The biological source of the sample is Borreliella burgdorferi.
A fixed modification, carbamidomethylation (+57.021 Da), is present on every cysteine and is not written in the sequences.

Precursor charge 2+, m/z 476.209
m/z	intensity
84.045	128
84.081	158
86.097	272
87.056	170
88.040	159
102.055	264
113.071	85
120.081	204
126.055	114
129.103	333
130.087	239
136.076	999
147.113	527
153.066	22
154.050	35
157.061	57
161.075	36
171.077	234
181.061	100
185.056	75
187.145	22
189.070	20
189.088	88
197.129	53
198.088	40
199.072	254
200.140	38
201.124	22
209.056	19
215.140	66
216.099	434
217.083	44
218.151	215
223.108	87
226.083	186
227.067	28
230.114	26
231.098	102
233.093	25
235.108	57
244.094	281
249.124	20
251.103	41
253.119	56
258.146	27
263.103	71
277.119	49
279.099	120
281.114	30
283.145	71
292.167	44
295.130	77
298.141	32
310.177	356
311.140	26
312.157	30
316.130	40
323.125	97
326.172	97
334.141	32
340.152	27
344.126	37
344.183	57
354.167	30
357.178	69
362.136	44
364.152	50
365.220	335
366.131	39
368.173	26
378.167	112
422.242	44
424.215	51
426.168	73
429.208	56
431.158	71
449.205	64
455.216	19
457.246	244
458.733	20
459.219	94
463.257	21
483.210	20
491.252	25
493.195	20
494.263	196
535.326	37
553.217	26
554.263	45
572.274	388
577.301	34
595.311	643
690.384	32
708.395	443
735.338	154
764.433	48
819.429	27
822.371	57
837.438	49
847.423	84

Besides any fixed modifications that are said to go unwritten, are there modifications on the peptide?
Yes, this peptide has deamidation on N4.

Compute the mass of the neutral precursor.
Neutral mass: 950.403 Da; formula: (m/z − 1.00728) × 2.

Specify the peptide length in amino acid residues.
Residues: 7.

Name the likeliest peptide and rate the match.
ESYN[+0.9840]FYK
Match probability: 99%

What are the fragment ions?
84.045 -> Imm-E-18, 84.081 -> Imm-K-17, 102.055 -> a1, 120.081 -> Imm-F, 129.103 -> y1-18, 130.087 -> y1-17, 136.076 -> Imm-Y, 147.113 -> y1, 189.088 -> a2, 199.072 -> b2-18, 217.083 -> b2, 292.167 -> y2-18, 310.177 -> y2, 362.136 -> b3-18, 366.131 -> SYN[+0.9840] internal, 368.173 -> y5^2, 426.168 -> YN[+0.9840]F internal, 457.246 -> y3, 554.263 -> y4-18, 572.274 -> y4, 735.338 -> y5, 822.371 -> y6

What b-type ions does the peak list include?
b2.

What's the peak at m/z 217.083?
The peak at m/z 217.083 is b2: the first 2 residues (ES), charge 1+.

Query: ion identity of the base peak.
The ion observed at m/z 136.076 is Imm-Y. It represents the immonium ion of tyrosine.

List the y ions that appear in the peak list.
y1, y2, y3, y4, y5 and y6.